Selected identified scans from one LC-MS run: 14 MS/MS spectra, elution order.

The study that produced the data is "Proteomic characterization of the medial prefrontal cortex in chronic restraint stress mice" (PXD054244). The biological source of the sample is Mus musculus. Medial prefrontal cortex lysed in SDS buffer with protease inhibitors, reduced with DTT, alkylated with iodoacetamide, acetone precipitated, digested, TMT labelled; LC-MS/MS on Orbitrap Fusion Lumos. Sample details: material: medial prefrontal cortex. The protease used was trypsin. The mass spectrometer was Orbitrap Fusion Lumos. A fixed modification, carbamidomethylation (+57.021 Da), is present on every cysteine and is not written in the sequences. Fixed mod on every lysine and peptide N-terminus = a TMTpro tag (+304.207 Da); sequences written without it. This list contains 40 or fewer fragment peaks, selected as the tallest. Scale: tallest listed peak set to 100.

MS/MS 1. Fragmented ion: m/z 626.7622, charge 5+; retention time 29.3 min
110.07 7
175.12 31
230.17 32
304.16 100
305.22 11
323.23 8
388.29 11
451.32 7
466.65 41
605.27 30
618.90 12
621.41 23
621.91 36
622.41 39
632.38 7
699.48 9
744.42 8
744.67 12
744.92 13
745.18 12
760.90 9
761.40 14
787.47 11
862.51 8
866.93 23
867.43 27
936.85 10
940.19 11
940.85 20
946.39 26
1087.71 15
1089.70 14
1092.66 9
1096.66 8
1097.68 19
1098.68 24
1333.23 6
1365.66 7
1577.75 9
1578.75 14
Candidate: KIKDPDAAKPEDWDER
Confidence in the match: 90%
Modifications: only the fixed ones; Elemental formula: C115[13C]28H229N27[15N]8O41; Calculated mass: 3128.7612 Da; Precursor mass error: +4.3 ppm; Bonds covered: 6 of 15
Peak assignments: 175.12 -> y1, 304.16 -> y2, 305.22 -> intact tag, 466.65 -> b4³⁺, 605.27 -> y4, 699.48 -> b4²⁺, 760.90 -> y10²⁺, 761.40 -> y10²⁺ iso1, 787.47 -> int(PDAAK), 866.93 -> y12²⁺, 867.43 -> y12²⁺ iso1, 946.39 -> y7

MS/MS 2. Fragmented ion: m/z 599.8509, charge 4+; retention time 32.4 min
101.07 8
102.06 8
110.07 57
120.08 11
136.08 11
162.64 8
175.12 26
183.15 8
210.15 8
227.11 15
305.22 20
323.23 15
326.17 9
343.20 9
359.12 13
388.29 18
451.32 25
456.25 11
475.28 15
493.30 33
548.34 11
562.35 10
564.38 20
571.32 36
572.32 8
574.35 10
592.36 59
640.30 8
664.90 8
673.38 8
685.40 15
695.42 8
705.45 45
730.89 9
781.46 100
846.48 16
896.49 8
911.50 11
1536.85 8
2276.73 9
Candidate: TSVLPEHKDPLPEVAR
Confidence in the match: 99%
Modifications: only the fixed ones; Elemental formula: C95[13C]14H180N24[15N]4O31; Calculated mass: 2395.3720 Da; Precursor mass error: +1.0 ppm; Bonds covered: 8 of 15
Peak assignments: 102.06 -> imm E, 110.07 -> imm H, 175.12 -> y1, 227.11 -> int(PE), 305.22 -> intact tag, 326.17 -> int(DPL), 493.30 -> b2, 548.34 -> int(KD), 564.38 -> a3, 571.32 -> y5, 574.35 -> b3-H2O, 592.36 -> b3, 664.90 -> y9²⁺, 685.40 -> int(HKD), 705.45 -> b4, 781.46 -> y7, 846.48 -> y12²⁺, 896.49 -> y8, 911.50 -> int(PEHKD)

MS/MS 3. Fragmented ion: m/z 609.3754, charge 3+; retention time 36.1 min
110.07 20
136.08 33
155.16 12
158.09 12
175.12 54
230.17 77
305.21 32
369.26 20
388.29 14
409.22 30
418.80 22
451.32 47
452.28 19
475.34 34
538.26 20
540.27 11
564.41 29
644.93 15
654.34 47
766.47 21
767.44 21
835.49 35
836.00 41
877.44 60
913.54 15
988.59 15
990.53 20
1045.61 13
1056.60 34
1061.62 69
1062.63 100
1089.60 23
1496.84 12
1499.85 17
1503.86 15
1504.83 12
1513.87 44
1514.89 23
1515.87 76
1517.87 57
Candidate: KVLPLEEAYR
Confidence in the match: 99%
Modifications: only the fixed ones; Elemental formula: C72[13C]14H142N16[15N]4O22; Calculated mass: 1825.0959 Da; Precursor mass error: +4.7 ppm; Bonds covered: 6 of 9
Peak assignments: 136.08 -> imm Y, 158.09 -> y1-NH3, 175.12 -> y1, 305.21 -> intact tag, 369.26 -> b1²⁺, 409.22 -> y3, 418.80 -> b2²⁺, 475.34 -> b3²⁺, 538.26 -> y4, 540.27 -> int(PLEEA), 644.93 -> b6²⁺, 877.44 -> y7, 990.53 -> y8, 1089.60 -> y9

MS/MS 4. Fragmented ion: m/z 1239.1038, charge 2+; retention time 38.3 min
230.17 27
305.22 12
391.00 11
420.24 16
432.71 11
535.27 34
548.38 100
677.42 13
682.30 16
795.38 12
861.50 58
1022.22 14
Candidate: DDM[+15.9949]IFEDCGNVPSEPK
Confidence in the match: 90%
Modifications: oxidation on M3; Elemental formula: C93[13C]14H167N21[15N]4O37S2; Calculated mass: 2476.1747 Da; Precursor mass error: +7.4 ppm; Bonds covered: 7 of 15
Peak assignments: 305.22 -> intact tag, 420.24 -> b1, 535.27 -> b2, 548.38 -> y2, 677.42 -> y3, 682.30 -> b3, 795.38 -> b4, 861.50 -> y5

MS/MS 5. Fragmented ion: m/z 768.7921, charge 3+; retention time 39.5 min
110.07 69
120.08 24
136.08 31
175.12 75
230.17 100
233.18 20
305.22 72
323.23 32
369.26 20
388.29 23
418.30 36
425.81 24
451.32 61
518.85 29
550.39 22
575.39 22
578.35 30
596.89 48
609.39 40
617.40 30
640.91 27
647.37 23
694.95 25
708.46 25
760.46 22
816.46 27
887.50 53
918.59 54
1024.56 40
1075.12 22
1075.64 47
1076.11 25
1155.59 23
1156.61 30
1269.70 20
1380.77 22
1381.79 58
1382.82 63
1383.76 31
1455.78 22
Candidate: KLWLMHAQVATIER
Confidence in the match: 99%
Modifications: only the fixed ones; Elemental formula: C93[13C]14H176N24[15N]4O25S; Calculated mass: 2303.3433 Da; Precursor mass error: +4.8 ppm; Bonds covered: 8 of 13
Peak assignments: 110.07 -> imm H, 175.12 -> y1, 305.22 -> intact tag, 369.26 -> b1²⁺, 425.81 -> b2²⁺, 518.85 -> b3²⁺, 575.39 -> b4²⁺, 640.91 -> b5²⁺, 816.46 -> y7, 887.50 -> y8, 1024.56 -> y9, 1155.59 -> y10

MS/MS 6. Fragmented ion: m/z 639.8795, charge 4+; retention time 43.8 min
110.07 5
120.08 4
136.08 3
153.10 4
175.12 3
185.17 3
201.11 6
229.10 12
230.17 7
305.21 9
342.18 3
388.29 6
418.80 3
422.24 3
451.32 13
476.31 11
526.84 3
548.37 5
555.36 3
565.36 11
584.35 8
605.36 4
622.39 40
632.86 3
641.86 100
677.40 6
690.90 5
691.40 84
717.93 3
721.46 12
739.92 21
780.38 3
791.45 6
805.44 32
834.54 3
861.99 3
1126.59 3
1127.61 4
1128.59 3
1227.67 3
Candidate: VKDTDDVPMILVGNK
Confidence in the match: 99%
Modifications: only the fixed ones; Elemental formula: C95[13C]21H197N21[15N]6O33S; Calculated mass: 2555.4814 Da; Precursor mass error: +2.9 ppm; Bonds covered: 13 of 14
Peak assignments: 201.11 -> int(PM-CO), 229.10 -> int(PM), 305.21 -> intact tag, 342.18 -> int(PMI), 418.80 -> b2²⁺, 451.32 -> y1, 476.31 -> b3²⁺, 526.84 -> b4²⁺, 565.36 -> y2, 584.35 -> b5²⁺, 605.36 -> y3-NH3, 622.39 -> y3, 632.86 -> b6-H2O²⁺, 641.86 -> b6²⁺, 691.40 -> b7²⁺, 721.46 -> y4, 739.92 -> b8²⁺, 805.44 -> b9²⁺, 834.54 -> y5, 861.99 -> b10²⁺

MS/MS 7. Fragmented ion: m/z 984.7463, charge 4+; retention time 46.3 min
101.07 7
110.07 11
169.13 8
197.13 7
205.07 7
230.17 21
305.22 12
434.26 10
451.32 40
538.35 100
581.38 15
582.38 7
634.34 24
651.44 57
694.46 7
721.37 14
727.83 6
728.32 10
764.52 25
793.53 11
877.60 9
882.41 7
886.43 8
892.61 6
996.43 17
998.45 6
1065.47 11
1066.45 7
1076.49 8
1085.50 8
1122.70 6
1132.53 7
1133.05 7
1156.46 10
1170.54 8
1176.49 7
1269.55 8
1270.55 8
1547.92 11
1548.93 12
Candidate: EAESCDCLQGFQLTHSLGGGTGSGM[+15.9949]GTLLISK
Confidence in the match: 90%
Modifications: oxidation on M25; Elemental formula: C153[13C]14H273N41[15N]4O57S3; Calculated mass: 3934.9360 Da; Precursor mass error: +5.1 ppm; Bonds covered: 11 of 31
Peak assignments: 101.07 -> imm Q, 110.07 -> imm H, 205.07 -> int(GM[+15.9949]), 305.22 -> intact tag, 434.26 -> b1, 451.32 -> y1, 538.35 -> y2, 634.34 -> b3, 651.44 -> y3, 721.37 -> b4, 764.52 -> y4, 877.60 -> y5, 996.43 -> b6, 1132.53 -> b17-NH3²⁺, 1156.46 -> b7, 1269.55 -> b8, 1270.55 -> b8 iso1

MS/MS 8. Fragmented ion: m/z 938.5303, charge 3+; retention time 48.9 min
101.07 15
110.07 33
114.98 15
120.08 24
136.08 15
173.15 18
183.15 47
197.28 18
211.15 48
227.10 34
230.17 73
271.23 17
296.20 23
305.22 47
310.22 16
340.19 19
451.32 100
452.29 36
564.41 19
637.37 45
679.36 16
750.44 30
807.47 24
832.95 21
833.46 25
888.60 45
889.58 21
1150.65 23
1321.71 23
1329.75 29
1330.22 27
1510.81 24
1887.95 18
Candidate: FGQLGLNDENDRYVPNLLK
Confidence in the match: 90%
Modifications: only the fixed ones; Elemental formula: C114[13C]14H203N29[15N]4O37; Calculated mass: 2812.5369 Da; Precursor mass error: +11.4 ppm; Bonds covered: 7 of 18
Peak assignments: 101.07 -> imm Q, 120.08 -> imm F, 136.08 -> imm Y, 305.22 -> intact tag, 451.32 -> y1, 452.29 -> b1, 564.41 -> y2, 637.37 -> b3, 750.44 -> b4, 807.47 -> b5, 888.60 -> y5

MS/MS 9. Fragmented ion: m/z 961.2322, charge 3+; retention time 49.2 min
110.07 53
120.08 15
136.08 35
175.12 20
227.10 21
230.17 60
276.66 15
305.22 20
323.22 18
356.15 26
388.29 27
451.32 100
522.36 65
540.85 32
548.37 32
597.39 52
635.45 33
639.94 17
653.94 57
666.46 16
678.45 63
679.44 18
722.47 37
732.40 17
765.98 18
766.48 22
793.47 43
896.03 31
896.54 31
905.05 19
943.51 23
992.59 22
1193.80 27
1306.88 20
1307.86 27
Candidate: KLETLLHSMEVAQNGVAK at M+1
Confidence in the match: 90%
Modifications: only the fixed ones; Elemental formula: C109[13C]21H221N27[15N]6O36S; Calculated mass: 2879.6724 Da; Bonds covered: 9 of 17
Peak assignments: 110.07 -> imm H, 305.22 -> intact tag, 451.32 -> y1, 522.36 -> y2, 540.85 -> b4²⁺, 597.39 -> b5²⁺, 653.94 -> b6²⁺, 678.45 -> y4, 722.47 -> b7²⁺, 765.98 -> b8²⁺, 766.48 -> b8²⁺ iso1, 896.03 -> b10²⁺, 1193.80 -> b5, 1306.88 -> b6

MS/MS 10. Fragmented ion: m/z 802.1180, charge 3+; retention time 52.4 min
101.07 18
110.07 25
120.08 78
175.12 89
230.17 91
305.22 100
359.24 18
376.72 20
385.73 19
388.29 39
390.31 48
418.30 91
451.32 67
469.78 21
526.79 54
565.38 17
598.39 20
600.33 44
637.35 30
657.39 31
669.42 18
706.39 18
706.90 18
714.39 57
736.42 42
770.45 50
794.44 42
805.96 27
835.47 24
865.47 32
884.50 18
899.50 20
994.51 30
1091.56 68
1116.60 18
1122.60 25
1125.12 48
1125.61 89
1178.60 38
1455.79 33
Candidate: IFNDKSPEEVFMAIR
Confidence in the match: 99%
Modifications: only the fixed ones; Elemental formula: C97[13C]14H176N22[15N]4O30S; Calculated mass: 2403.3117 Da; Precursor mass error: +8.5 ppm; Bonds covered: 10 of 14
Peak assignments: 120.08 -> imm F, 175.12 -> y1, 305.22 -> intact tag, 359.24 -> y3, 390.31 -> a1, 418.30 -> b1, 637.35 -> y5, 657.39 -> b6²⁺, 736.42 -> y6, 770.45 -> b8²⁺, 794.44 -> b4, 805.96 -> y11²⁺, 865.47 -> y7, 884.50 -> b10²⁺, 994.51 -> y8, 1091.56 -> y9, 1178.60 -> y10

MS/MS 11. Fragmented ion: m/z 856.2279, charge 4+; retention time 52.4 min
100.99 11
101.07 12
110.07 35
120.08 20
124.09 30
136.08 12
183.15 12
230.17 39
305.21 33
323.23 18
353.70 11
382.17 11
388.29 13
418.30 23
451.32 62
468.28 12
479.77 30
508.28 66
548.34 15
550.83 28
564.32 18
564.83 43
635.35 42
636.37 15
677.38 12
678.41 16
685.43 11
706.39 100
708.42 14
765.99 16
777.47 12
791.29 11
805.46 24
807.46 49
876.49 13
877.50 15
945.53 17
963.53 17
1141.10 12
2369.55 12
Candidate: AGMAAVASPISNCDLESFAQTLKK
Confidence in the match: 90%
Modifications: only the fixed ones; Elemental formula: C131[13C]21H252N32[15N]6O45S2; Calculated mass: 3420.8567 Da; Precursor mass error: +7.5 ppm; Bonds covered: 8 of 23
Peak assignments: 101.07 -> imm Q, 120.08 -> imm F, 305.21 -> intact tag, 451.32 -> y1, 564.32 -> b3, 635.35 -> b4, 706.39 -> b5, 765.99 -> y8²⁺, 805.46 -> b6, 876.49 -> b7, 945.53 -> b8-H2O, 963.53 -> b8

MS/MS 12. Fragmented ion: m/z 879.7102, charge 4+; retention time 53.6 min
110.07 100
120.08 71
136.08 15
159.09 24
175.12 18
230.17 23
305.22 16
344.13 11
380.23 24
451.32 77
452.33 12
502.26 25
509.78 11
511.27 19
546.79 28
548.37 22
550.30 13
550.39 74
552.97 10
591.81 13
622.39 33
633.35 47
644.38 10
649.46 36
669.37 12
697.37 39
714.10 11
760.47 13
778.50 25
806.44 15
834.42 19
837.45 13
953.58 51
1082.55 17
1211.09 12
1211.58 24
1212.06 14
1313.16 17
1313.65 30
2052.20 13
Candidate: EAQFGTTAEIYAYREEQEFGIEVVK
Confidence in the match: 90%
Modifications: only the fixed ones; Elemental formula: C147[13C]14H245N33[15N]4O50; Calculated mass: 3514.8117 Da; Precursor mass error: -0.0 ppm; Bonds covered: 8 of 24
Peak assignments: 120.08 -> imm F, 136.08 -> imm Y, 305.22 -> intact tag, 451.32 -> y1, 550.39 -> y2, 633.35 -> b3, 649.46 -> y3, 778.50 -> y4, 837.45 -> b5, 1082.55 -> b16²⁺, 1211.09 -> b18²⁺, 1211.58 -> b18²⁺ iso1
Further peaks fit a co-eluting peptide: NMFHPMDFEDDPLVLNEIR [z=3] - 175.12 -> y1, 550.30 -> b2, 644.38 -> y5, 697.37 -> b3, 834.42 -> b4, 953.58 -> y8

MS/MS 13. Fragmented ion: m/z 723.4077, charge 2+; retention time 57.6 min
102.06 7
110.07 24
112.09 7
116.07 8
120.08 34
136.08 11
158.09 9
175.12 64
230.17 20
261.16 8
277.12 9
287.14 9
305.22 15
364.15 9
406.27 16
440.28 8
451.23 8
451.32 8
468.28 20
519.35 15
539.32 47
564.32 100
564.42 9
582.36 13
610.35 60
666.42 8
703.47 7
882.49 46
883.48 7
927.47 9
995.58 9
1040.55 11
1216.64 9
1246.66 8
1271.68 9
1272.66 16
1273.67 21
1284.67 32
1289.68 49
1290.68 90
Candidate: TLFTDLFER
Confidence in the match: 99%
Modifications: only the fixed ones; Elemental formula: C61[13C]7H105N13[15N]2O19; Calculated mass: 1444.7887 Da; Precursor mass error: +8.4 ppm; Bonds covered: 6 of 8
Peak assignments: 102.06 -> imm E, 112.09 -> imm R-NH3, 120.08 -> imm F, 158.09 -> y1-NH3, 175.12 -> y1, 287.14 -> y2-NH3, 305.22 -> intact tag, 364.15 -> int(FTD), 406.27 -> b1, 451.23 -> y3, 519.35 -> b2, 564.32 -> y4, 666.42 -> b3, 882.49 -> b5, 927.47 -> y7, 995.58 -> b6, 1040.55 -> y8

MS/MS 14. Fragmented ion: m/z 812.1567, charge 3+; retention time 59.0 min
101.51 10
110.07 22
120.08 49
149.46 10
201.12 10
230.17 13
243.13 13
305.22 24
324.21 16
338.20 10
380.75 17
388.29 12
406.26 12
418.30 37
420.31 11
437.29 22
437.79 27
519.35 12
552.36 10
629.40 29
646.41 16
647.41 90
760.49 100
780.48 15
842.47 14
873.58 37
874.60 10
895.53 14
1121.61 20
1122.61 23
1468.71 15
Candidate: TLQIILEVVPEDSKEL
Confidence in the match: 90%
Modifications: only the fixed ones; Elemental formula: C98[13C]14H190N20[15N]4O34; Calculated mass: 2433.4227 Da; Precursor mass error: +10.5 ppm; Bonds covered: 7 of 15
Peak assignments: 243.13 -> y2-H2O, 305.22 -> intact tag, 406.26 -> b1, 519.35 -> b2, 629.40 -> b3-H2O, 647.41 -> b3, 760.49 -> b4, 780.48 -> y4, 873.58 -> b5, 1121.61 -> y7, 1122.61 -> y7 iso1